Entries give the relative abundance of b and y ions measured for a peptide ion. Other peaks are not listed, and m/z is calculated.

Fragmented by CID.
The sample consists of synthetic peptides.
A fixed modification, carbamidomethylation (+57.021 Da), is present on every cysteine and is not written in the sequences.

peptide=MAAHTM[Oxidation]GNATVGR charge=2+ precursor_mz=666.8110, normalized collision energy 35
    530.254;100 y10++
    922.441;81 y9
    565.772;74 y11++
    659.264;44 b6
    821.393;33 y8
    674.358;30 y7
    512.229;22 b5
    601.291;22 y12++
    411.181;19 b4
    617.337;19 y6
    432.257;15 y4
    503.294;11 y5
    901.365;11 b9
    1101.482;11 b11
    232.140;7 y2
    331.209;7 y3
    830.328;7 b8
    1059.500;7 y10
    579.755;4 b12++
    1002.413;4 b10
    1130.537;4 y11
    1158.503;4 b12

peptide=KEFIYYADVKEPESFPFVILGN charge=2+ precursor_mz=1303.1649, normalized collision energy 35
    1152.085;100 b19++
    1208.627;90 b20++
    1129.556;57 b9
    1030.488;51 b8
    1386.694;40 b11
    1237.138;39 b21++
    1219.636;36 y11
    1846.890;35 b15
    1095.543;26 b18++
    1575.842;26 y14
    915.461;24 b7
    1476.773;24 y13
    1257.651;22 b10
    759.440;21 y7
    844.424;15 b6
    1612.789;12 b13
    1690.869;10 y15
    681.361;9 b5
    1699.821;9 b14
    742.377;8 b12++
    1174.596;8 y20++
    1348.678;8 y12
    1761.906;8 y16
    845.938;7 y15++
    906.508;6 y8
    1924.969;6 y17
    518.297;5 b4
    923.949;4 b15++
    1046.009;4 b17++
    1239.117;4 y21++
    972.475;3 b16++
    993.540;3 y9
    515.319;2 y5
    962.988;2 y17++
    1044.520;2 y18++
    1101.062;2 y19++
    1122.583;2 y10
    1483.747;2 b12
    416.250;1 y4
    788.424;1 y14++

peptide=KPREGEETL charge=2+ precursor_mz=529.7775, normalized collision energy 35
    464.230;100 b8++
    930.453;38 y8
    413.706;25 b7++
    826.405;19 b7
    511.299;14 b4
    233.150;11 y2
    465.730;9 y8++
    697.363;9 b6
    833.400;8 y7
    382.256;4 b3
    226.155;3 b2
    349.185;3 b6++
    677.299;3 y6
    927.453;2 b8
    417.204;1 y7++
    568.320;1 b5

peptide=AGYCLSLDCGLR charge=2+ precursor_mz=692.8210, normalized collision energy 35
    820.398;100 y7
    620.282;47 y5
    933.482;39 y8
    733.366;32 y6
    505.255;23 y4
    565.244;23 b5
    628.792;23 y10++
    1093.513;14 y9
    547.260;13 y9++
    880.387;12 b8
    452.160;9 b4
    652.276;9 b6
    765.360;9 b7
    345.224;8 y3
    1210.523;8 b11
    657.302;4 y11++
    1040.418;4 b9
    292.129;3 b3
    288.203;2 y2
    1097.439;2 b10

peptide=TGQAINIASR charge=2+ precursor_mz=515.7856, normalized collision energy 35
    560.315;100 y5
    744.436;90 y7
    673.399;74 y6
    436.751;49 y8++
    333.188;41 y3
    471.256;36 b5
    358.172;33 b4
    262.151;25 y2
    287.135;22 b3
    769.420;18 b8
    446.272;17 y4
    698.383;15 b7
    585.299;6 b6
    175.119;5 y1
    465.262;5 y9++
    856.452;4 b9
    872.495;4 y8
    159.076;3 b2
    929.516;1 y9

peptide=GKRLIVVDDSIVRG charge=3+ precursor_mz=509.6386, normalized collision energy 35
    761.379;100 y7
    441.282;75 b8++
    646.352;66 y6
    671.396;63 y12++
    383.769;56 b7++
    531.325;51 y5
    667.461;48 b6
    331.209;45 y3
    444.293;41 y4
    568.393;34 b5
    498.795;33 b9++
    334.234;31 b6++
    860.447;27 y8
    648.388;24 b12++
    542.311;20 b10++
    766.530;17 b7
    598.854;12 b11++
    480.261;11 y9++
    430.727;9 y8++
    171.616;6 b3++
    455.309;6 b4
    232.140;5 y2
    284.700;5 b5++
    881.557;5 b8
    342.225;4 b3
    381.193;3 y7++
    959.516;3 y9
    593.346;2 y11++
    726.438;2 b13++
    735.444;2 y13++
    186.124;1 b2
    222.650;1 y4++
    228.158;1 b4++
    996.584;1 b9
    1083.616;1 b10

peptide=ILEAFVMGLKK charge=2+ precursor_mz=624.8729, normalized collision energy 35
    1022.570;100 y9
    568.331;60 y10++
    893.528;55 y8
    511.789;53 y9++
    822.491;47 y7
    675.422;37 y6
    576.354;31 y5
    227.175;25 b2
    445.313;22 y4
    974.538;12 b9
    356.218;11 b3
    673.392;9 b6
    427.255;8 b4
    574.324;8 b5
    861.454;8 b8
    804.432;7 b7
    1135.654;6 y10
    275.208;5 y2
    447.267;5 y8++
    551.820;4 b10++
    1102.633;4 b10
    388.292;3 y3
    338.215;1 y6++
    411.749;1 y7++

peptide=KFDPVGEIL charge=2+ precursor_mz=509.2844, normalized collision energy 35
    773.383;100 b7
    886.467;90 b8
    443.737;60 b8++
    245.186;35 y2
    391.198;29 b3
    587.319;29 b5
    627.371;29 y6
    387.195;13 b7++
    431.250;13 y4
    742.398;5 y7
    644.340;4 b6
    276.171;2 b2
    374.229;2 y3
    488.250;1 b4

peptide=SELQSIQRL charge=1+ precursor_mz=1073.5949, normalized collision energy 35
    857.520;100 y7
    942.500;27 b8
    744.436;17 y6
    529.346;3 y4
    545.257;3 b5
    616.378;3 y5
    330.166;2 b3
    458.225;2 b4
    658.341;2 b6
    416.262;1 y3
    786.399;1 b7